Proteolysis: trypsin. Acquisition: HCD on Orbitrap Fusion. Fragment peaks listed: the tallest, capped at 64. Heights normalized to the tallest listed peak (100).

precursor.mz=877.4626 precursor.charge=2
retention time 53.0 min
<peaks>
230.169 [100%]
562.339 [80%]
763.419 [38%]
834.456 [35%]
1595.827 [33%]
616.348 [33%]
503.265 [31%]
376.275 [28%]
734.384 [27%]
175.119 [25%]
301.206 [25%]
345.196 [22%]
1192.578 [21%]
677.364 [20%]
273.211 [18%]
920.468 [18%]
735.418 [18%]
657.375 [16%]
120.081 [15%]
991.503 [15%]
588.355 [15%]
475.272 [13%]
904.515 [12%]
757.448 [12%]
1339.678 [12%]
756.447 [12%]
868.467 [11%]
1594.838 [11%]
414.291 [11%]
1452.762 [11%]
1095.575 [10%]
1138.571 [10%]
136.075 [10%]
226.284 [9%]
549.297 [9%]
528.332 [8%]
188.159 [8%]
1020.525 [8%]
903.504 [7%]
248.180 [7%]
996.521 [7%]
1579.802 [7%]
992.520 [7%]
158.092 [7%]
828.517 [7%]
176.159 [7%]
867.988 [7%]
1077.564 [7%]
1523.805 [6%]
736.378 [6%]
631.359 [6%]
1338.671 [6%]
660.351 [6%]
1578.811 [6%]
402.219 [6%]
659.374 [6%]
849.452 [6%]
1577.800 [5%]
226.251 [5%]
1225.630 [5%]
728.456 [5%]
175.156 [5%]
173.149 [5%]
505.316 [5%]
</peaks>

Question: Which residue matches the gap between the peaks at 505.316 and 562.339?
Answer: The two peaks differ by 57.023; this matches glycine (G), residue mass 57.021.

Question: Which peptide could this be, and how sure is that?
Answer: (tmt)-DGTLFAWGN(deam)GEK(tmt)
How sure: high

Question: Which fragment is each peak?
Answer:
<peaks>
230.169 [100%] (intact tag)
562.339 [80%] (y(3)+)
763.419 [38%] (b(5)+)
834.456 [35%] (b(6)+)
1595.827 [33%] (unknown)
616.348 [33%] (b(4)+)
503.265 [31%] (b(3)+)
376.275 [28%] (y(1)+)
734.384 [27%] (y(5)+)
175.119 [25%] (unknown)
301.206 [25%] (unknown)
345.196 [22%] (b(1)+)
1192.578 [21%] (b(9)+)
677.364 [20%] (y(4)+)
273.211 [18%] (unknown)
920.468 [18%] (y(6)+)
735.418 [18%] (a(5)+)
657.375 [16%] (unknown)
120.081 [15%] (imm F)
991.503 [15%] (y(7)+)
588.355 [15%] (a(4)+)
475.272 [13%] (a(3)+)
904.515 [12%] (unknown)
757.448 [12%] (unknown)
1339.678 [12%] (unknown)
756.447 [12%] (unknown)
868.467 [11%] (unknown)
1594.838 [11%] (unknown)
414.291 [11%] (unknown)
1452.762 [11%] (unknown)
1095.575 [10%] (unknown)
1138.571 [10%] (y(8)+)
136.075 [10%] (unknown)
226.284 [9%] (unknown)
549.297 [9%] (unknown)
528.332 [8%] (unknown)
188.159 [8%] (unknown)
1020.525 [8%] (b(7)+)
903.504 [7%] (unknown)
248.180 [7%] (unknown)
996.521 [7%] (unknown)
1579.802 [7%] (unknown)
992.520 [7%] (unknown)
158.092 [7%] (unknown)
828.517 [7%] (unknown)
176.159 [7%] (unknown)
867.988 [7%] (unknown)
1077.564 [7%] (b(8)+)
1523.805 [6%] (unknown)
736.378 [6%] (unknown)
631.359 [6%] (unknown)
1338.671 [6%] (unknown)
660.351 [6%] (unknown)
1578.811 [6%] (unknown)
402.219 [6%] (b(2)+)
659.374 [6%] (unknown)
849.452 [6%] (unknown)
1577.800 [5%] (unknown)
226.251 [5%] (unknown)
1225.630 [5%] (unknown)
728.456 [5%] (unknown)
175.156 [5%] (unknown)
173.149 [5%] (unknown)
505.316 [5%] (y(2)+)
</peaks>

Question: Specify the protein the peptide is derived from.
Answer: Eukaryotic translation initiation factor 2A (EIF2A, Q9BY44), residues 47 to 58.

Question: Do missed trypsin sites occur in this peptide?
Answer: No, none.